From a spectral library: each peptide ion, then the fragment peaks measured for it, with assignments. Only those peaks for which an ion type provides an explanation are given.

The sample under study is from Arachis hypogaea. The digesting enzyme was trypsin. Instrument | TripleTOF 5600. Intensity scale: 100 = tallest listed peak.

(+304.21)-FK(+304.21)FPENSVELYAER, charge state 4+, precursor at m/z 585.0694
136.077:86 Y immonium
158.092:17 y1-NH3
175.121:60 y1
304.160:8 y2
305.213:23 cleaved tag
358.169:13 y3-NH3
375.198:20 y3
424.281:11 a1
452.274:33 b1
538.258:67 y4
651.352:39 y5
720.895:10 b7-H2O²⁺
762.369:12 y6-H2O
780.387:100 y6
884.570:48 b2
1003.637:26 a3
1031.639:45 b3
1257.730:19 b5
1371.785:15 b6
Estimated confidence: very high